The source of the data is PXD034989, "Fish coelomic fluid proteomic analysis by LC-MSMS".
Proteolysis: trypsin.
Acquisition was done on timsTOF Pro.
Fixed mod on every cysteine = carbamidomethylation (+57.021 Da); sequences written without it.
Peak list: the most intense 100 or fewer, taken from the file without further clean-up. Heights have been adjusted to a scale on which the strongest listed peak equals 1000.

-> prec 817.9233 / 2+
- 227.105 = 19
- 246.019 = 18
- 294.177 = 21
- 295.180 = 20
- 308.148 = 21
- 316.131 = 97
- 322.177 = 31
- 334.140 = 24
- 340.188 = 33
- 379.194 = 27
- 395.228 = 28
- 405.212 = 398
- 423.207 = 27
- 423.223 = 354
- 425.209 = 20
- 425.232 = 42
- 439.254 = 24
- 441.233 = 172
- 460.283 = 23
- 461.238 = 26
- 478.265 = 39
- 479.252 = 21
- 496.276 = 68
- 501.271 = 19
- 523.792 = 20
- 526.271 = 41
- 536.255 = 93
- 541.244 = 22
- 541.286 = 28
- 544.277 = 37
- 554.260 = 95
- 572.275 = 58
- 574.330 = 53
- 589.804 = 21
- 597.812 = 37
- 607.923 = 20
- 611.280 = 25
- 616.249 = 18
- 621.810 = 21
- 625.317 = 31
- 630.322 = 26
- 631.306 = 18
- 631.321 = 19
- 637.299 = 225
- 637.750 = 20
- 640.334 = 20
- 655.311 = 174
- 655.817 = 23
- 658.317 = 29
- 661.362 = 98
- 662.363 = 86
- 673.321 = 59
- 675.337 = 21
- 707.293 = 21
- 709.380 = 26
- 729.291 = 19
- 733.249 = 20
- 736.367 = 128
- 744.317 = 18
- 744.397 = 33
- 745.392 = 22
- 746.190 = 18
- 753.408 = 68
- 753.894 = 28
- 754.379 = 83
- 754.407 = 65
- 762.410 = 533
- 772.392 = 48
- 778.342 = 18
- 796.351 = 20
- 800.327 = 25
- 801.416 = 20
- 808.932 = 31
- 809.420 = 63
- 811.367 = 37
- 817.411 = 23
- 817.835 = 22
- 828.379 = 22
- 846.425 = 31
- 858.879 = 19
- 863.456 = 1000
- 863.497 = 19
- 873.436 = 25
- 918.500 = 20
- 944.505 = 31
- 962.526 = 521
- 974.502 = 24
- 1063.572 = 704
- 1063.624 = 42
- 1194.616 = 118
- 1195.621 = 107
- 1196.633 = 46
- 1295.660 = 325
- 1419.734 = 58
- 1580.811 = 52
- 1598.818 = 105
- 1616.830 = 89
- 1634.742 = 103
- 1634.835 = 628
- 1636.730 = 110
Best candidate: EPITMTVTTSNSVVR
Posterior probability: 99%
PTMs: none
Molecular formula: C68H119N19O25S
Monoisotopic mass: 1633.8345 Da
Precursor mass error: -1.5 ppm
Bond coverage: 11 of 14
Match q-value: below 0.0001
From protein: Neural cell adhesion molecule L1 (l1cama, A0A8K9X6J6)
Protein positions: 244-258
Neutral mass: 1633.832 Da
Peak identities:
y(4) 460.283
y(5) 574.330
y(6) 661.362
y(7) 762.410
y(8) 863.456
y(9) 962.526
y(10) 1063.572
y(11) 1194.616
y(11)++ 597.812
y(12) 1295.660
y(14)++ 753.408
b(2) 227.105
b(3) 340.188
b(4) 441.233
b(5) 572.275
b(6) 673.321
b(7) 772.392
b(8) 873.436
y(7)-H2O 744.397
y(8)-NH3 846.425
y(9)-H2O 944.505
b(3)-H2O 322.177
b(4)-H2O 423.223
b(5)-H2O 554.260
b(6)-H2O 655.311
b(7)-H2O 754.379
a(5) 544.277
prec 1634.835
TMT-H2O internal 316.131
TMT internal 334.140
y(6) M+1 662.363
y(11) M+1 1195.621
y(11) M+2 1196.633